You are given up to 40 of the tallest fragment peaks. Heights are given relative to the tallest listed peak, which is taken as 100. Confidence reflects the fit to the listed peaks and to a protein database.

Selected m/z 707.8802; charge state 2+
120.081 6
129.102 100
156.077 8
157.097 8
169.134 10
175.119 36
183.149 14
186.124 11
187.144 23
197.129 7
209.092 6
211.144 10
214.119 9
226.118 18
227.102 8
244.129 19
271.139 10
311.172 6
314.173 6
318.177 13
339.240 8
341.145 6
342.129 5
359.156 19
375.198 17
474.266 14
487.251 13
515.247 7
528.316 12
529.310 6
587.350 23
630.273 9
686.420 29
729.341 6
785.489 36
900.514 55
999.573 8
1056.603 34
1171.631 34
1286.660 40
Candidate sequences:
1. KDDGVDVVLVAER | 99%
Calculated monoisotopic mass: 1413.7464 Da; Precursor mass error: -0.4 ppm; Matched intensity: 76%; Bonds covered: 10 of 12; Protein match: Catalase B (catB, Q92405); Residues: 594-606; Neutral mass: 1413.746 Da; Specificity: one end was not made by the enzyme
Annotated peaks:
129.10	GV-CO internal
157.10	GV internal
175.12	y1
226.12	b2-H2O
227.10	b2-NH3
244.13	b2
314.17	VDV internal
341.15	b3-H2O
342.13	b3-NH3
359.16	b3
375.20	y3
474.27	y4
487.25	a5
515.25	b5
587.35	y5
630.27	b6
686.42	y6
729.34	b7
785.49	y7
900.51	y8
1056.60	y10
1171.63	y11
1286.66	y12

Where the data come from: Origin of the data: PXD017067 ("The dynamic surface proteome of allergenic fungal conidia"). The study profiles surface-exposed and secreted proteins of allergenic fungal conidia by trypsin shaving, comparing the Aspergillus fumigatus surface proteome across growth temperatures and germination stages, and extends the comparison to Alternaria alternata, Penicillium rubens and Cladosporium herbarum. Sample details: strain: CEA10; material: resting conidia. The enzyme used for digestion was trypsin. Data acquired on Q Exactive.